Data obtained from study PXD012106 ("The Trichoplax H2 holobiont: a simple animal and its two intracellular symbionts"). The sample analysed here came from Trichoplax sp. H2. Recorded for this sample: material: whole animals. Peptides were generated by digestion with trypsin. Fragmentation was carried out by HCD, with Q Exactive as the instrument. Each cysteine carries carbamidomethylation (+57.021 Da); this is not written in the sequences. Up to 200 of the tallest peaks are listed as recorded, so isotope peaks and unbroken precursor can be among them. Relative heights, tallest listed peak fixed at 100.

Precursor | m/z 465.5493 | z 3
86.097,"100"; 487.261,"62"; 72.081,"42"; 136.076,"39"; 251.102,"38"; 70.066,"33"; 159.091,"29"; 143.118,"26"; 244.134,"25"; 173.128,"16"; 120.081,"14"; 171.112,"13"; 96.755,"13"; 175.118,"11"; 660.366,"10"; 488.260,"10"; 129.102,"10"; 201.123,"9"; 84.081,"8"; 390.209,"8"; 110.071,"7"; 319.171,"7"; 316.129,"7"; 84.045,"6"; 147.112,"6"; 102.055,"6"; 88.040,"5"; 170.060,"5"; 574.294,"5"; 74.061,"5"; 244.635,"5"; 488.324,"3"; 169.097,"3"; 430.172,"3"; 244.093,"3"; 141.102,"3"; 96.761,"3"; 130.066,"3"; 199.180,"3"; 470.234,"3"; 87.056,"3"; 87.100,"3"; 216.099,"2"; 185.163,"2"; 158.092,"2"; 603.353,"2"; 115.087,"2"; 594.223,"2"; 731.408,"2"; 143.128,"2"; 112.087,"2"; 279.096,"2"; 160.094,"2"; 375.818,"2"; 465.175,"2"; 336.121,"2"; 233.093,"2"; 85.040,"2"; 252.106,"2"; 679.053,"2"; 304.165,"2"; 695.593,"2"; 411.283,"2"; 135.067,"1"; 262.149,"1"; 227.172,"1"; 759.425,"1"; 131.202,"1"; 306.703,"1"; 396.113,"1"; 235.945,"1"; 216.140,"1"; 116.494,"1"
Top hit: DYWENLSPASGR - 99%
Mods: none; Molecular formula: C61H87N17O21; Calculated monoisotopic mass: 1393.6262 Da; Precursor mass error: -0.1 ppm; Cleavages seen: 7 of 11; From protein: Hcy-binding domain-containing protein (TRIADDRAFT_63716, B3RR62); Residues: 390-401; Stretches of unproven order: D1-Y2, W3-E4, N5-L6, S10-G11
Ions assigned: 175.12 y1, 319.17 y3, 390.21 y4, 487.26 y5, 244.13 y5++, 574.29 y6, 279.10 b2, 594.22 b4, 158.09 y1-NH3, 470.23 y5-NH3, 88.04 a1, 251.10 a2, 141.10 int(PA-CO), 169.10 int(PA), 173.13 int(LS-CO), 201.12 int(LS), 216.10 int(ASG), 244.09 int(EN), 316.13 int(WE), 430.17 int(WEN), 70.07 imm(P), 84.05 imm(E-H2O), 86.10 imm(L/I), 87.06 imm(N), 102.06 imm(E), 112.09 imm(R-NH3), 136.08 imm(Y), 159.09 imm(W), 87.10 imm(L/I) 13C, 160.09 imm(W) 13C, 244.64 y5++ 13C, 252.11 a2 13C, 488.26 y5 13C